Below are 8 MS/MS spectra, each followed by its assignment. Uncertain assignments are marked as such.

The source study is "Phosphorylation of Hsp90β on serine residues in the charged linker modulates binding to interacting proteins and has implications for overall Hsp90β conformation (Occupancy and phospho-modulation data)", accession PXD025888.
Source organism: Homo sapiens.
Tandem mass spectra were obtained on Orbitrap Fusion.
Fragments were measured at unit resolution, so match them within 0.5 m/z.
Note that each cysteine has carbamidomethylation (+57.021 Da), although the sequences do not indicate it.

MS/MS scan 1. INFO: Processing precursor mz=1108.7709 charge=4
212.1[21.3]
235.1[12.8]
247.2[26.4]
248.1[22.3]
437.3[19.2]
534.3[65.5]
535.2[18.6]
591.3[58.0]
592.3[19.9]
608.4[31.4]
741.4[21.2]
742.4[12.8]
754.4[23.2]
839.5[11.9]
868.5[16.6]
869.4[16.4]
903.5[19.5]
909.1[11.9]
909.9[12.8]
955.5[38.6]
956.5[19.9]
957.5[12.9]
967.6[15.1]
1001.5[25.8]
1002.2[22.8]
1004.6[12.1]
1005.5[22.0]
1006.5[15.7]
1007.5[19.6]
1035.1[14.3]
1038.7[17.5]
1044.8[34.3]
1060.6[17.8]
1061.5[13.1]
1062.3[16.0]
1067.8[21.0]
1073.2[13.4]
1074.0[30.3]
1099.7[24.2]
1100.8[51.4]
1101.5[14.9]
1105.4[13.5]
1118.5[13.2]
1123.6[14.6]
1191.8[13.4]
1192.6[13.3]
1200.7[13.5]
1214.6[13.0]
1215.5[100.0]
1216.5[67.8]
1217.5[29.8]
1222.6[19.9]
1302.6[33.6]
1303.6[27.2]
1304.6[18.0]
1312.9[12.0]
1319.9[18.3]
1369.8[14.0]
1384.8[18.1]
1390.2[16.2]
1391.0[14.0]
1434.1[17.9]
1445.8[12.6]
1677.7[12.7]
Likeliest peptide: no confident match

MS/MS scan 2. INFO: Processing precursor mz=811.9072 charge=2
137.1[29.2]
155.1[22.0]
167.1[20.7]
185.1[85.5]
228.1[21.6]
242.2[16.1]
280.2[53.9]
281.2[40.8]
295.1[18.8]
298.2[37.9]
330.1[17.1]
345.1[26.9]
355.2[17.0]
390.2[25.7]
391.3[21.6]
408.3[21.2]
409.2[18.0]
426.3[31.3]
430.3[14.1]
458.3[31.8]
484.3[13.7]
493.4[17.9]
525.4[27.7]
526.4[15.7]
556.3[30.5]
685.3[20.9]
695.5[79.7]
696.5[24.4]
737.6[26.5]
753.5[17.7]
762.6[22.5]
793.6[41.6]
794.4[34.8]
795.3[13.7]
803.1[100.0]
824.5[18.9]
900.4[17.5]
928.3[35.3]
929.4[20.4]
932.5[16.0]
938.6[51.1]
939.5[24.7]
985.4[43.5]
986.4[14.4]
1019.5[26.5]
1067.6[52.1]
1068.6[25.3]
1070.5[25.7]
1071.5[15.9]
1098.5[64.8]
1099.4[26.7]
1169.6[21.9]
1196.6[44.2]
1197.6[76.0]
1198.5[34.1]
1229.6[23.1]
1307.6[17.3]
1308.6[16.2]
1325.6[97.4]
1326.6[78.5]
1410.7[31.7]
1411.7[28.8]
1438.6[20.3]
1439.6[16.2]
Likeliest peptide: MR[+10.0083]EEENEGIVQLR[+10.0083] (prob. 0.99)
Molecular formula: C53[13C]12H111N13[15N]8O24S; Error: +0.1 ppm; Backbone bonds with an ion: 9 of 12; Organism: Homo sapiens; Order taken from the database: M1-E3, Q11-L12
Explained peaks: 803.1 (parent-H2O++) | 1325.6 (y11 or b11) | 185.1 (y1) | 695.5 (y6) | 1197.6 (b10) | 1098.5 (b9) | 280.2 (y2-H2O or b2-H2O) | 1067.6 (y9) | 938.6 (y8) | 1196.6 (y10) | 985.4 (b8) | 298.2 (y2 or b2) | 928.3 (b7) | 1198.5 (b10 isotope) | 426.3 (y3) | 556.3 (b4) | 525.4 (y4) | 1099.4 (b9 isotope) | 1070.5 (a9) | 1068.6 (y9 isotope) | 939.5 (y8 isotope) | 696.5 (y6 isotope) | 1169.6 (a10) | 408.3 (y3-H2O) | 685.3 (b5) | 167.1 (y1-H2O) | 929.4 (b7 isotope) | 1438.6 (b12) | 824.5 (y7) | 493.4 (b8++) | 900.4 (a7) | 1307.6 (b11-H2O or y11-H2O) | 1439.6 (b12 isotope) | 986.4 (b8 isotope)

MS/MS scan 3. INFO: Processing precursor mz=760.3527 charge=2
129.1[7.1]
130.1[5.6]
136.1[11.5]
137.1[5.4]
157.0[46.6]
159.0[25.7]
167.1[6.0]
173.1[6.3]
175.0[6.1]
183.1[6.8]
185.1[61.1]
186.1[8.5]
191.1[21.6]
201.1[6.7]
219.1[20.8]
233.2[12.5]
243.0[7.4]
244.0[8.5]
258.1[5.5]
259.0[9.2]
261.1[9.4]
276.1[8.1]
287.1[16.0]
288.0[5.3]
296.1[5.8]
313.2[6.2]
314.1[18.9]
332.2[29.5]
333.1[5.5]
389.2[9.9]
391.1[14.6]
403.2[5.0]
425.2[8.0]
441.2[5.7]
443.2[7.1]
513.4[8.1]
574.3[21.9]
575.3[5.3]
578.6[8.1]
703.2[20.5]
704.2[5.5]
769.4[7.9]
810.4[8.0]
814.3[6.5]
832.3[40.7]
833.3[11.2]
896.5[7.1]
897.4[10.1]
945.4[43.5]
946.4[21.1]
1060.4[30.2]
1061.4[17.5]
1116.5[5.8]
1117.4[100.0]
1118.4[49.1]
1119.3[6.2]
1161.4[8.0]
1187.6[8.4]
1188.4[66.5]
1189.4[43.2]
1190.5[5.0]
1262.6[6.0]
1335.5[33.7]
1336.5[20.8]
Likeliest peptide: ALFAGDIEEMEER[+10.0083] (prob. 0.99)
Molecular formula: C58[13C]6H100N12[15N]4O24S; Error: +0.6 ppm; Backbone bonds with an ion: 9 of 12; Organism: Homo sapiens; Order taken from the database: A1-L2, E11-R13
Explained peaks: 1117.4 (y9) | 1188.4 (y10) | 185.1 (y1 or b2) | 1118.4 (y9 isotope) | 157.0 (a2) | 945.4 (y7) | 1189.4 (y10 isotope) | 832.3 (y6) | 1335.5 (y11) | 1060.4 (y8) | 332.2 (b3) | 574.3 (y4) | 1336.5 (y11 isotope) | 703.2 (y5) | 314.1 (y2 or b3-H2O) | 1061.4 (y8 isotope) | 833.3 (y6 isotope) | 425.2 (y3-H2O) | 443.2 (y3) | 814.3 (y6-H2O) | 296.1 (y2-H2O) | 704.2 (y5 isotope) | 575.3 (b6) | 403.2 (b4)

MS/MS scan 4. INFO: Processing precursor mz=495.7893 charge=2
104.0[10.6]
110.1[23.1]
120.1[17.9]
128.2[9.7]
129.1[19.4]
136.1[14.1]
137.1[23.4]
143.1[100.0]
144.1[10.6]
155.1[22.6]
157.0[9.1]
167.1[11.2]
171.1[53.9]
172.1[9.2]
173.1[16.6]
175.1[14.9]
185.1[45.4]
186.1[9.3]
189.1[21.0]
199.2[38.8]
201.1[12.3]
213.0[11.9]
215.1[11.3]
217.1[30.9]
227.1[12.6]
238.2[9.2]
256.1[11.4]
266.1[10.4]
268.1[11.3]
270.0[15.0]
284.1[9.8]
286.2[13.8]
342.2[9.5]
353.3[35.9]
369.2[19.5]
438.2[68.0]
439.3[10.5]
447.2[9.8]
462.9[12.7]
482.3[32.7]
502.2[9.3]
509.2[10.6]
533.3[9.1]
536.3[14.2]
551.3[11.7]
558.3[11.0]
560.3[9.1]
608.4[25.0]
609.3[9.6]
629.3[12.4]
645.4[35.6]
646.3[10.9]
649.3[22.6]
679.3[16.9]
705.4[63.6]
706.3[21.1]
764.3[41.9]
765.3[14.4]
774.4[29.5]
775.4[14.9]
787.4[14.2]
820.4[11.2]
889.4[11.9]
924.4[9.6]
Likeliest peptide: AVDPGLPSVK[+8.0142] (prob. 0.99)
Molecular formula: C38[13C]6H75N9[15N]2O14; Error: +0.4 ppm; Backbone bonds with an ion: 6 of 9; Organism: Homo sapiens; Order taken from the database: A1-V2, P7-V9
Explained peaks: 143.1 (a2) | 438.2 (y4) | 705.4 (y7) | 171.1 (b2) | 353.3 (y7++) | 608.4 (y6) | 137.1 (y1-H2O) | 155.1 (y1) | 706.3 (y7 isotope) | 286.2 (b3) | 551.3 (y5) | 268.1 (b3-H2O) | 820.4 (y8) | 439.3 (y4 isotope) | 609.3 (y6 isotope) | 533.3 (y5-H2O)

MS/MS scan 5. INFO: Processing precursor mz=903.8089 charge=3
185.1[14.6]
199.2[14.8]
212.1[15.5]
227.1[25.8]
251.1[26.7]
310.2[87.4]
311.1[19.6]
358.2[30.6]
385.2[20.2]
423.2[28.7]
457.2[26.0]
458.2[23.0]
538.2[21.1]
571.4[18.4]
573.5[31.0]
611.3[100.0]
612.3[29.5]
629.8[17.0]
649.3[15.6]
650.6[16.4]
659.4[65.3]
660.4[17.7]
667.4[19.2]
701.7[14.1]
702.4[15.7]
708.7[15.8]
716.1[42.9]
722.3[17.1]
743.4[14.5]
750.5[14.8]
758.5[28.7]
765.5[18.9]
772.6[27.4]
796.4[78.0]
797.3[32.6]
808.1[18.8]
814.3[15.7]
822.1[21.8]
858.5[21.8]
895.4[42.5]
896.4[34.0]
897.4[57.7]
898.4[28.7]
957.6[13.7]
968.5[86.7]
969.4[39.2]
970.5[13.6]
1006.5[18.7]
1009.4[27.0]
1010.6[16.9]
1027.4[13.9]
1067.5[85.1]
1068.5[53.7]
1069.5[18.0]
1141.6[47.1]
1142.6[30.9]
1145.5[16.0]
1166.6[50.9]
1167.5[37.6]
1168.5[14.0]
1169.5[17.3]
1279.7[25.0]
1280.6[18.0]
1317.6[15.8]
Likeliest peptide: TAHLDEEVNK[+8.0142]GDILVVATGQPEMVK[+8.0142] (prob. 0.99)
Molecular formula: C104[13C]12H193N27[15N]4O40S; Error: +0.8 ppm; Backbone bonds with an ion: 15 of 24; Organism: Homo sapiens; Order taken from the database: T1-H3, E7-V8, G11-D12, T18-Q20, P21-E22, M23-K25
Explained peaks: 611.3 (y5) | 310.2 (b3) | 968.5 (y9) | 1067.5 (y10) | 796.4 (y7 or b7) | 659.4 (b12++) | 897.4 (y8) | 1068.5 (y10 isotope) | 1166.6 (y11) | 716.1 (b13++) | 895.4 (b8) | 969.4 (y9 isotope) | 1167.5 (y11 isotope) | 573.5 (b10++) | 612.3 (y5 isotope) | 898.4 (y8 isotope) | 423.2 (b4) | 772.6 (b14++) | 1009.4 (b9) | 1279.7 (y12) | 822.1 (b15++) | 538.2 (b5) | 385.2 (y3) | 667.4 (b6) | 1280.6 (y12 isotope) | 722.3 (y6-NH3) | 1010.6 (b9 isotope) | 1145.5 (b10) | 1317.6 (b12) | 649.3 (b6-H2O) | 212.1 (b4++) | 957.6 (b18++ or y18++)

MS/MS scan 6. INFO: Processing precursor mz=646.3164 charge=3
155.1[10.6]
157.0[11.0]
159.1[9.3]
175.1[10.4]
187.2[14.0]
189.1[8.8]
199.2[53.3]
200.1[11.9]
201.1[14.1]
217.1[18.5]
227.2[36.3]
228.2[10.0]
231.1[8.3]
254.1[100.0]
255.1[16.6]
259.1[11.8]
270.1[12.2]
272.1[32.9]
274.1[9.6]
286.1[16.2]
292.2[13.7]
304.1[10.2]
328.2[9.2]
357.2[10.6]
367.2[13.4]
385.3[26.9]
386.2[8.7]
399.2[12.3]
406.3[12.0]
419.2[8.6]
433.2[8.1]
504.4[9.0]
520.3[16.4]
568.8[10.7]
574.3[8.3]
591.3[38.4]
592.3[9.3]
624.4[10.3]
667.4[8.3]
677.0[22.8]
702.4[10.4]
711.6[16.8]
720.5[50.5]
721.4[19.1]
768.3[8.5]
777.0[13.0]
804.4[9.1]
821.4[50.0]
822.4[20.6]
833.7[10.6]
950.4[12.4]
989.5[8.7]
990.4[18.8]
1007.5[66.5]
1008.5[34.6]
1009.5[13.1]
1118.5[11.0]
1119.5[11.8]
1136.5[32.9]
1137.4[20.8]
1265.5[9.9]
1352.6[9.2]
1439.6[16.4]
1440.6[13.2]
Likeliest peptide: GTILISSEEGETEANNHK[+8.0142] (prob. 0.99)
Molecular formula: C73[13C]6H129N21[15N]2O33; Error: +0.4 ppm; Backbone bonds with an ion: 15 of 17; Organism: Homo sapiens; Order taken from the database: G1-T2, T12-E13
Explained peaks: 254.1 (b3-H2O) | 1007.5 (y9) | 720.5 (y6 or y13++) | 821.4 (y7) | 591.3 (y5) | 1008.5 (y9 isotope) | 272.1 (b3) | 1136.5 (y10) | 385.3 (b4) | 677.0 (y12++) | 1137.4 (y10 isotope) | 822.4 (y7 isotope) | 990.4 (y9-NH3) | 1439.6 (y13) | 520.3 (y4) | 292.2 (y2) | 367.2 (b4-H2O) | 1440.6 (y13 isotope) | 777.0 (y14++) | 950.4 (y8) | 406.3 (y3) | 1119.5 (y10-NH3) | 1118.5 (y10-H2O) | 568.8 (y10++) | 833.7 (y15++) | 357.2 (a4) | 155.1 (y1) | 702.4 (y6-H2O) | 624.4 (y11-H2O++) | 1265.5 (y11) | 592.3 (y5 isotope) | 159.1 (b2) | 1352.6 (y12) | 804.4 (y7-NH3) | 504.4 (y9++) | 386.2 (b4 isotope) | 989.5 (y9-H2O) | 574.3 (y5-NH3)

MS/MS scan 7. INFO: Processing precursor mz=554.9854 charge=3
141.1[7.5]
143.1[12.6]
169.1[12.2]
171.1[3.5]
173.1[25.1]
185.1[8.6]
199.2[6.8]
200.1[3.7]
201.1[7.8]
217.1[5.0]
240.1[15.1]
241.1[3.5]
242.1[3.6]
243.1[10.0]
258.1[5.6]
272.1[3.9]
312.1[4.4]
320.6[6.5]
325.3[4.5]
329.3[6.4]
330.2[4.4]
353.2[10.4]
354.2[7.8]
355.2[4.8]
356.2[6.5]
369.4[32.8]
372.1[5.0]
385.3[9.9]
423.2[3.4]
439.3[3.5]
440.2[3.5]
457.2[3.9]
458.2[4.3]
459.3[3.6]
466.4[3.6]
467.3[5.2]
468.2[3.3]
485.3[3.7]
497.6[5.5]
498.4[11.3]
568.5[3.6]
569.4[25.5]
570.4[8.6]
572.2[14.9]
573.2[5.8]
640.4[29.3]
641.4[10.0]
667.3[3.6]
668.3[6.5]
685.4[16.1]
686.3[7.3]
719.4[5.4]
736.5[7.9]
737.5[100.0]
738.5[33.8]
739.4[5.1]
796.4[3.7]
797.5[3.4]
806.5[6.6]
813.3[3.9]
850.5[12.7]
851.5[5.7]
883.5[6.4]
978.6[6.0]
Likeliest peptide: SLEQNIQLPAALLSR[+10.0083] (prob. 0.99)
Molecular formula: C66[13C]6H125N17[15N]4O23; Error: +0.2 ppm; Backbone bonds with an ion: 12 of 14; Organism: Homo sapiens; Order taken from the database: S1-L2, E3-Q4
Explained peaks: 737.5 (y7) | 738.5 (y7 isotope) | 369.4 (y7++) | 640.4 (y6) | 569.4 (y5) | 173.1 (a2) | 685.4 (b6) | 572.2 (b5) | 850.5 (y8) | 498.4 (y4) | 641.4 (y6 isotope) | 385.3 (y3) | 185.1 (y1) | 570.4 (y5 isotope) | 201.1 (b2) | 686.3 (b6 isotope) | 668.3 (b6-NH3) | 978.6 (y9) | 573.2 (b5 isotope) | 851.5 (y8 isotope) | 719.4 (y7-H2O) | 312.1 (b3-H2O) | 458.2 (b4) | 272.1 (y2) | 813.3 (b7) | 796.4 (b7-NH3)

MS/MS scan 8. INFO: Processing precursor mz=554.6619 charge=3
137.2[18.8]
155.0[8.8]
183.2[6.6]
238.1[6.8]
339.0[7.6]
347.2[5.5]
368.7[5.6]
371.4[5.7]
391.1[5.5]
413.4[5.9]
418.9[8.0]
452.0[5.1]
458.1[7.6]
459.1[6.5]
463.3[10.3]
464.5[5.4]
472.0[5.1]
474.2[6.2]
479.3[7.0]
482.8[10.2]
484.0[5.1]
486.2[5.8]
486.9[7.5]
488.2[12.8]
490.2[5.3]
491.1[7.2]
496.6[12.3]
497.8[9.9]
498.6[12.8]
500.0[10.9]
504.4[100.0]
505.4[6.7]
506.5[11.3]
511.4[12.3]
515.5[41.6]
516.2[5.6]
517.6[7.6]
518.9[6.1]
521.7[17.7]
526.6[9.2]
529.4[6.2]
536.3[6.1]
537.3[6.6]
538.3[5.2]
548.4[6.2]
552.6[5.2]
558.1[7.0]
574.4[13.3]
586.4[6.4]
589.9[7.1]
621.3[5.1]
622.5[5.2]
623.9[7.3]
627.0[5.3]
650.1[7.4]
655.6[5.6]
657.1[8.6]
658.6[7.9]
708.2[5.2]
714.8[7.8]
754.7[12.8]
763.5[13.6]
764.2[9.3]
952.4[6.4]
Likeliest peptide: K[+8.0142]PLQVK[+8.0142]DESSAATK[+8.0142]K[+8.0142] (prob. 0.99)
Molecular formula: C46[13C]24H124N12[15N]8O24; Error: -1.6 ppm; Backbone bonds with an ion: 9 of 14; Organism: Homo sapiens; Order taken from the database: P2-L3, Q4-V5, S10-A11, A12-K14
Explained peaks: 137.2 (y1-H2O or y2-H2O++) | 521.7 (b9++) | 763.5 (y14++) | 574.4 (b5) | 754.7 (b14++ or y14-H2O++) | 463.3 (y4) | 155.0 (y1) | 952.4 (y9) | 413.4 (b7++) | 347.2 (b3) | 708.2 (y7) | 621.3 (y6)